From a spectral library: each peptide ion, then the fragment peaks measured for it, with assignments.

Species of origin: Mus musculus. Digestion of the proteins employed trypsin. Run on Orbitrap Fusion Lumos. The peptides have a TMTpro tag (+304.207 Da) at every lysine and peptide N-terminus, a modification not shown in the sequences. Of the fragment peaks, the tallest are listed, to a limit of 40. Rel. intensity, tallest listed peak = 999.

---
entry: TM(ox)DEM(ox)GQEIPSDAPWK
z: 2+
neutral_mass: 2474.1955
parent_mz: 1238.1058
mz_values: [230.170, 233.179, 284.139, 305.214, 322.240, 371.155, 378.266, 388.288, 406.261, 451.319, 604.325, 637.399, 668.323, 733.367, 733.439, 734.452, 797.364, 805.488, 816.404, 920.517, 937.422, 949.475, 1001.483, 1065.483, 1086.585, 1104.599, 1130.524, 1194.524, 1198.103, 1217.698, 1220.691, 1243.608, 1258.526, 1279.613, 1307.609, 1371.612, 1543.746, 1607.733, 2348.215, 2412.197]
intensity_values: [197, 89, 51, 202, 63, 73, 65, 112, 238, 637, 243, 113, 120, 116, 57, 999, 72, 616, 47, 107, 47, 74, 90, 103, 51, 798, 266, 347, 69, 47, 59, 202, 111, 55, 226, 65, 75, 71, 162, 129]
annotation: [null, null, "internal-PW", "intact tag", null, "internal-PSDA", "a1", null, "b1", "y1", "b3-CH4SO", "y2", "b3", "b4-CH4SO", null, "y3", "b4", "y4", null, "y5", "b6-CH4SO", null, null, "b7-CH4SO", "y7-H2O", "y7", null, "b8-CH4SO", null, null, null, null, "b8", null, "b9-CH4SO", "b9", null, null, null, null]
ID confidence: 99%